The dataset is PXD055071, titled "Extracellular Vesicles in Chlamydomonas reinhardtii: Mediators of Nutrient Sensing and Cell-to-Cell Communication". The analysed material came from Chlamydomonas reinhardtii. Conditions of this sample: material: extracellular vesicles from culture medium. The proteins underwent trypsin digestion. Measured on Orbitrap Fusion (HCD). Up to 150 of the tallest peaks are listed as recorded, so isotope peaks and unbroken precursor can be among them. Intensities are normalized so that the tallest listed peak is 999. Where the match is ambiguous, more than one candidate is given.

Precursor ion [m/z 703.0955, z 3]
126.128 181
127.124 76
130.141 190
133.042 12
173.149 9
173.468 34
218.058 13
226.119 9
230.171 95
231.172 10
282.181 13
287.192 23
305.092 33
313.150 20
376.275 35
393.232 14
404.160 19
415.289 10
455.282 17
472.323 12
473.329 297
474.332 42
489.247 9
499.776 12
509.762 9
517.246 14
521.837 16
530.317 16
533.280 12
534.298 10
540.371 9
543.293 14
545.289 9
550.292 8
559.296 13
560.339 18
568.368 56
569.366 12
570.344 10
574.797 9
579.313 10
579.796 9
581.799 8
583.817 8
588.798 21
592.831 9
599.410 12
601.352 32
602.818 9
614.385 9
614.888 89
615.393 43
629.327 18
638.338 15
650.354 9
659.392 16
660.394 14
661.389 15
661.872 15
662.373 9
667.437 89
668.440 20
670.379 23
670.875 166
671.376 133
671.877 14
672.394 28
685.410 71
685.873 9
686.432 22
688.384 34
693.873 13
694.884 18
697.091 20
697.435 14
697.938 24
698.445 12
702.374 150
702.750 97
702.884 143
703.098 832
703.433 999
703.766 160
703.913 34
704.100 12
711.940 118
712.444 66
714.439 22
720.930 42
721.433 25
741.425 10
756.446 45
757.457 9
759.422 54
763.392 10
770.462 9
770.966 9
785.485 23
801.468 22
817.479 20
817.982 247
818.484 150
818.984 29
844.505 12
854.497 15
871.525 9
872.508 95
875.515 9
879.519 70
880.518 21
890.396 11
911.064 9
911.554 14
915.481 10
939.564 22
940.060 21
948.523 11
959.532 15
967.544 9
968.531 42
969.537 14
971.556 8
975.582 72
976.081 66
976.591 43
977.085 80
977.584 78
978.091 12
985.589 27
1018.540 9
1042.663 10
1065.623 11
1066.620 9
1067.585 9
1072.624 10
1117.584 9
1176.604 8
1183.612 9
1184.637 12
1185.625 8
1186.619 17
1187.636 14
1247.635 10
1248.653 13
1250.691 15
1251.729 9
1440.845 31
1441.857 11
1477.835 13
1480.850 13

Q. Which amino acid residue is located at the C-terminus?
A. Lysine (K)

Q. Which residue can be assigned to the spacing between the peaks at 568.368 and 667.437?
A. For a gap of 99.069, the match is valine (V), with residue mass 99.068.

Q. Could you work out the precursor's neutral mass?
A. Evaluating 3 × (m/z − 1.00728) gives 2106.265 Da.

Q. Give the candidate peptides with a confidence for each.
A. [TMT6plex]-GPALVPDSVK[TMT6plex]PDPK[TMT6plex]
Conf.: 0.99

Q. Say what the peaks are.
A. 126.128 tag reporter, 127.124 tag reporter, 130.141 tag reporter, 230.171 cleaved tag, 231.172 cleaved tag 13C, 282.181 internal-PAL, 287.192 b_1, 376.275 y_1, 455.282 b_3, 473.329 y_2, 474.332 y_2 13C, 521.837 y_5^2+, 540.371 a_4, 568.368 b_4, 569.366 b_4 13C, 570.344 y_3-18, 614.888 y_7^2+, 615.393 y_7^2+ 13C, 659.392 internal-DSVK[TMT6plex], 660.394 internal-DSVK[TMT6plex] 13C, 667.437 b_5, 668.440 b_5 13C, 672.394 y_8^2+, 685.410 y_4, 697.091 p-18^3+, 703.098 p^3+, 703.433 p^3+ 13C, 703.766 p^3+ 13C2, 704.100 p^3+ 13C3, 711.940 b_10^2+, 712.444 b_10^2+ 13C, 720.930 y_9^2+, 721.433 y_9^2+ 13C, 756.446 internal-PDSVK[TMT6plex], 770.462 y_10^2+, 770.966 y_10^2+ 13C, 817.982 b_12^2+, 818.484 b_12^2+ 13C, 818.984 b_12^2+ 13C2, 879.519 b_7, 880.518 b_7 13C, 1042.663 y_5, 1065.623 b_9, 1066.620 b_9 13C, 1440.845 y_9, 1441.857 y_9 13C

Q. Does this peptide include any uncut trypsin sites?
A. None.

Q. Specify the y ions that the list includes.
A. y1, y2, y4, y5, y7, y8, y9 and y10.

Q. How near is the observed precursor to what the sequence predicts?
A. From the calculated m/z, 703.0959, an error of -0.5 ppm follows.